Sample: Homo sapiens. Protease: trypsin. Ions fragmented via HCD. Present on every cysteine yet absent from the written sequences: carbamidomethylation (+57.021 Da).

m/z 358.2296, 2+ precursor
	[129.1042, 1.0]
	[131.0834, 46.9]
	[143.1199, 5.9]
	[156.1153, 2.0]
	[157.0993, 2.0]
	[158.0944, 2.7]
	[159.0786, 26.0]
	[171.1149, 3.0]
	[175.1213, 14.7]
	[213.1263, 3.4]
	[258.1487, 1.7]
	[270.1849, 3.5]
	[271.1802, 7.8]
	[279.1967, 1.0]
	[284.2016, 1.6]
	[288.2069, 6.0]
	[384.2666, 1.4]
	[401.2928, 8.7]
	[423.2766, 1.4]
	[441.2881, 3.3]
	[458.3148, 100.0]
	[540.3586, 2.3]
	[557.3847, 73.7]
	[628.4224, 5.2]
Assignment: SAVGLLR
How sure: near certain
Alternatives: none found
Modified residues: none
Formula: C31H58N10O9
Protein's organism: Homo sapiens
Order not fixed by the main ion series: none
Fragment ions: 458.3148 = y4, 557.3847 = y5, 131.0834 = a2, 159.0786 = b2, 175.1213 = y1, 401.2928 = y3, 271.1802 = y2-NH3, 288.2069 = y2, 143.1199 = int. AV-CO, 628.4224 = y6, 270.1849 = int. VGL, 441.2881 = y4-NH3, 171.1149 = int. AV, 158.0944 = y1-NH3, 540.3586 = y5-NH3, 157.0993 = int. VG, 258.1487 = b3, 284.2016 = int. GLL, 384.2666 = y3-NH3, 279.1967 = y5(2+), 129.1042 = int. VG-CO